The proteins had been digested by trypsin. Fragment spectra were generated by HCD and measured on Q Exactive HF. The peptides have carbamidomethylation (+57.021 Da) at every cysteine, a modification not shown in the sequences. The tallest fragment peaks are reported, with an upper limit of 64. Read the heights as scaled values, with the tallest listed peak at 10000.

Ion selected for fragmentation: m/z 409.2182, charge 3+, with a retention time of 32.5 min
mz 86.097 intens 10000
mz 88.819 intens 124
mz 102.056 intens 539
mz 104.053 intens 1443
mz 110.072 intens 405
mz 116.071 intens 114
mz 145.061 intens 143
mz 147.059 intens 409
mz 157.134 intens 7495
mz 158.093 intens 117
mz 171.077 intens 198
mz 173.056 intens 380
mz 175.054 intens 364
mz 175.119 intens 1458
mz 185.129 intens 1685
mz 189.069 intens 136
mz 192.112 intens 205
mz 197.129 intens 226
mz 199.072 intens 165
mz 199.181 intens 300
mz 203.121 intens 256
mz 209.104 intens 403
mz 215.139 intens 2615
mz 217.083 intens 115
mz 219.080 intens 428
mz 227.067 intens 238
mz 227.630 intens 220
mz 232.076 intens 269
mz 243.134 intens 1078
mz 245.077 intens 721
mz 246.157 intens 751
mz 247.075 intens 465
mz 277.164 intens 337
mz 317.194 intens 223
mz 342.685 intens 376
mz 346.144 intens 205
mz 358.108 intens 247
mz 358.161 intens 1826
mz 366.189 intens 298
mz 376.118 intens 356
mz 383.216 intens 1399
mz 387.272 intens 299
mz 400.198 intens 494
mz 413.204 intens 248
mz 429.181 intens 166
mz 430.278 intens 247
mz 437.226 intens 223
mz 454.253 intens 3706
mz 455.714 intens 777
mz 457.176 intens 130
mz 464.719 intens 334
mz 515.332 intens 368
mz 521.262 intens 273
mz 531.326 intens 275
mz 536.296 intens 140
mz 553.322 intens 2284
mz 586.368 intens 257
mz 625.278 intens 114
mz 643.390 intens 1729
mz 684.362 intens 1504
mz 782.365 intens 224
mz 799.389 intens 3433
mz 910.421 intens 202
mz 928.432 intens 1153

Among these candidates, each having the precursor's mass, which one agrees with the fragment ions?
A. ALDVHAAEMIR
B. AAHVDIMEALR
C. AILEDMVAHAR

Choice C (AILEDMVAHAR).

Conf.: 99%
Ions assigned: {"imm. L/I": 86.097, "a2": 157.134, "y4": 454.253, "y7": 799.389, "int(LE-28)": 215.139, "y5": 553.322, "int(LED)": 358.161, "b2": 185.129, "y6": 684.362, "y1": 175.119, "imm. M": 104.053, "y3": 383.216, "y8": 928.432, "int(LE)": 243.134, "y8-18^2": 455.714, "y2": 246.157, "int(ED)": 245.077, "imm. E": 102.056, "y7^2": 400.198, "int(DM)": 247.075, "int(DM-28)": 219.080, "imm. H": 110.072, "int(AH)": 209.104, "y6^2": 342.685, "int(EDM)": 376.118, "y5^2": 277.164, "y8^2": 464.719, "y3-17": 366.189, "y9^2": 521.262, "int(EDM-18)": 358.108, "int(ED-18)": 227.067, "y7-17": 782.365, "y4-17": 437.226, "y4^2": 227.630, "y3^2": 192.112, "int(DMV)": 346.144, "y8-18": 910.421, "y5-17": 536.296, "y1-17": 158.093, "int(ED-28)": 217.083}